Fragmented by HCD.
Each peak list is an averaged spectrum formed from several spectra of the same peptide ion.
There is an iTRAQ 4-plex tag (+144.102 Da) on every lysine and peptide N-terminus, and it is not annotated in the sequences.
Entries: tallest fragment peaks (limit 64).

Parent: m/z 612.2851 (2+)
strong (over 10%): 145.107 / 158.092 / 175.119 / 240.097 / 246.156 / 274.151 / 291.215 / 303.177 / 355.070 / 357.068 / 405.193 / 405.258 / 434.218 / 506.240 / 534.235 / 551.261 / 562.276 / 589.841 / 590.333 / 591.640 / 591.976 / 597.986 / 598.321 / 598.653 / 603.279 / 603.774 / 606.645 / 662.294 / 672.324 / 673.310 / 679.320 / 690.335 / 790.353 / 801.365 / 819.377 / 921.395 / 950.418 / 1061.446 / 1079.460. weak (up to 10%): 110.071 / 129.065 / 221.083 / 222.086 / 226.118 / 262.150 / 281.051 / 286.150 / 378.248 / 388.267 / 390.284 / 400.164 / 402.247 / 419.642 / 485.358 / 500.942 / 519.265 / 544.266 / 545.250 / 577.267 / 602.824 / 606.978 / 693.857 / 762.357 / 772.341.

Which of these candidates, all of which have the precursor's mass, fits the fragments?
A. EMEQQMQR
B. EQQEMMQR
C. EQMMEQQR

A.

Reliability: 99%
Ion assignments:
145.11	cleaved tag
158.09	y1-NH3
175.12	y1
246.16	a1
274.15	b1
286.15	y2-NH3
303.18	y2
405.19	b2
434.22	y3
506.24	a3
534.24	b3
544.27	y4-H2O
545.25	y4-NH3
562.28	y4
603.28	precursor-H2O^2+
603.77	precursor-NH3^2+
662.29	b4
673.31	y5-NH3
690.34	y5
762.36	a5
772.34	b5-H2O
790.35	b5
801.37	y6-H2O
819.38	y6
921.40	b6
950.42	y7